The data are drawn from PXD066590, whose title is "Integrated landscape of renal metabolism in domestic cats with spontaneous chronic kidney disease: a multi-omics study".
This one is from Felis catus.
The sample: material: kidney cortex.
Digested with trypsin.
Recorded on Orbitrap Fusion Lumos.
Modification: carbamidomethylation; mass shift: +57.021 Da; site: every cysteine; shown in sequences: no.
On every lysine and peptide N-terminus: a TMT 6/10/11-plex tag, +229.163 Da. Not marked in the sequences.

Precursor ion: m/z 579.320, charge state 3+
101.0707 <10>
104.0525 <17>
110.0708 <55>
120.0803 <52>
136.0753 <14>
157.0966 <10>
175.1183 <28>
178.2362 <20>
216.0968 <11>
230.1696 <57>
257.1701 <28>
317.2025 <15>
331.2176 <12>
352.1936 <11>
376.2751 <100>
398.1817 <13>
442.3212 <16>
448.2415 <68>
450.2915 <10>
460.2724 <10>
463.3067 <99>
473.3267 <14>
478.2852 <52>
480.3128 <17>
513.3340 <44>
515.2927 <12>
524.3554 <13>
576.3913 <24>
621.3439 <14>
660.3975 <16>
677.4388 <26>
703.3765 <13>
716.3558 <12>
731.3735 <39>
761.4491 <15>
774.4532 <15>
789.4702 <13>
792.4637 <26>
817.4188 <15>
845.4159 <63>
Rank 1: SMPWNVDTLSK
Match confidence: very strong, 99%
Mods: only the fixed ones
Monoisotopic mass: 1734.9380 Da
Matched intensity: 54%
Backbone bonds with an ion: 9 of 10
Precursor neutral mass: 1734.938 Da
Peak assignments: [(104.0525, "Imm-M"), (230.1696, "intact tag"), (317.2025, "b1"), (376.2751, "y1"), (398.1817, "internal PWN"), (448.2415, "b2"), (463.3067, "y2"), (576.3913, "y3"), (677.4388, "y4"), (703.3765, "a4"), (731.3735, "b4"), (774.4532, "y5-H2O"), (792.4637, "y5"), (817.4188, "a5"), (845.4159, "b5")]